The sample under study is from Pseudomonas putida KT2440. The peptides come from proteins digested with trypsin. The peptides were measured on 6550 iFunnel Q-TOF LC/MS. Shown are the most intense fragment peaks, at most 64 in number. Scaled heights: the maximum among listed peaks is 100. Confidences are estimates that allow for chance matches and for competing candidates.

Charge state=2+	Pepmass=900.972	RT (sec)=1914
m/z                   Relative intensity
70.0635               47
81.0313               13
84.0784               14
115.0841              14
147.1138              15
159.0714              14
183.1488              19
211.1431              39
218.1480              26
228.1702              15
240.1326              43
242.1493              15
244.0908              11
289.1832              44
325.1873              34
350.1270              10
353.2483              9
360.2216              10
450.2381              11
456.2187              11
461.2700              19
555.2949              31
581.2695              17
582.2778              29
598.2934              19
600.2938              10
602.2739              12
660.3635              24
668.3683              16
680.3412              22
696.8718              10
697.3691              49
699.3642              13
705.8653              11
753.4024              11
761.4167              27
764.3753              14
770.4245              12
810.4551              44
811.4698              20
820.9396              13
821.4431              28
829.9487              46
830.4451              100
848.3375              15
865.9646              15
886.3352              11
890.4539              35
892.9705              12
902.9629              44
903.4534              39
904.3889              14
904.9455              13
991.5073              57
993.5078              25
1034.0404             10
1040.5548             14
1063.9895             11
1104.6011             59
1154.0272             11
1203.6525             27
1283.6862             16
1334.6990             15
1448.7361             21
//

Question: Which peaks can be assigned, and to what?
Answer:
mz,ion
147.1138,y1
218.1480,y2
289.1832,y3
360.2216,y4
461.2700,y5
660.3635,y8
761.4167,y9
890.4539,y10
991.5073,y11
1104.6011,y12
1203.6525,y13
1334.6990,y14
1448.7361,y15
829.9487,y17²⁺
240.1326,b3
598.2934,b6
697.3691,b7
810.4551,b8
1040.5548,b10
820.9396,y17-H2O²⁺
821.4431,y17-NH3²⁺
450.2381,b5-NH3
581.2695,b6-NH3
680.3412,b7-NH3
183.1488,internal PL-CO
211.1431,internal PL
325.1873,internal PLN
555.2949,internal PLNMV
70.0635,imm(P)

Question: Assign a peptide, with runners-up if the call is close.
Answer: AAPLNMVITETGAATAAAK 0.99

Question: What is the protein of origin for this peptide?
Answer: Glyceraldehyde-3-phosphate dehydrogenase (gapB, Q88KZ0), residues 346 to 364.

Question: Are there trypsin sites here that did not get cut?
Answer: Missed sites: 0.